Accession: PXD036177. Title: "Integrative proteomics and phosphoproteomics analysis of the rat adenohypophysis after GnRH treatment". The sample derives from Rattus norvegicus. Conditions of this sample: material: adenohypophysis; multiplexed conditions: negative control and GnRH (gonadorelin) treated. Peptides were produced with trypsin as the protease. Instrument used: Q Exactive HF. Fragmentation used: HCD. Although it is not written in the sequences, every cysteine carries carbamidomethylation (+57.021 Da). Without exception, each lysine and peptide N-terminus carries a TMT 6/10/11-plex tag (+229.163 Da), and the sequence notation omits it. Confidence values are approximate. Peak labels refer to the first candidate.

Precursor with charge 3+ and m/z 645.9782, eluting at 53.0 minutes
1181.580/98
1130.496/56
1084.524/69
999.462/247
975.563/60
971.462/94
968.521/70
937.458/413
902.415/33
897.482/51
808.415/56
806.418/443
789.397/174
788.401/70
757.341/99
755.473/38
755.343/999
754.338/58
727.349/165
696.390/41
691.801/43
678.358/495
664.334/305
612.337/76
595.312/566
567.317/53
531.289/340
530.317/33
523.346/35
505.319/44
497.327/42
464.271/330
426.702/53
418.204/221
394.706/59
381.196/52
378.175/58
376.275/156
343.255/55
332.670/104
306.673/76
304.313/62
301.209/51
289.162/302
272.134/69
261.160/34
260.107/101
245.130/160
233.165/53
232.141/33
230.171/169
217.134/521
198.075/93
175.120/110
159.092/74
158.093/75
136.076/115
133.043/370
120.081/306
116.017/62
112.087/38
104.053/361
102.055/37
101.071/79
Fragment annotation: {"175.120": "y1", "232.141": "y2", "289.162": "y3", "418.204": "y4", "531.289": "y5", "678.358": "y6", "806.418": "y7", "937.458": "y8", "1084.524": "y9", "1181.580": "y10", "301.209": "b1", "464.271": "b2", "595.312": "b3", "755.343": "b4", "999.462": "b6", "1130.496": "b7", "158.093": "y1-NH3", "272.134": "y3-NH3", "788.401": "y7-H2O", "789.397": "y7-NH3", "394.706": "y7-H2O^2", "567.317": "a3", "727.349": "a4", "217.134": "int PF-CO", "233.165": "int FI-CO", "245.130": "int PF", "260.107": "int MQ", "261.160": "int FI", "101.071": "Imm-Q", "102.055": "Imm-E", "104.053": "Imm-M", "112.087": "Imm-R-NH3", "120.081": "Imm-F", "133.043": "Imm-C(cam)", "136.076": "Imm-Y", "230.171": "tag ion"}
Possible identities:
  AYMCPFMQFIEGGR (very strong, 99%)
Modified residues: only the fixed ones; Elemental formula: C84[13C]4H131N20[15N]O22S3; Precursor mass error: +4.3 ppm; Intensity explained: 79%; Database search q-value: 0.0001; Neutral mass: 1934.913 Da; Residues whose order the peaks leave open: none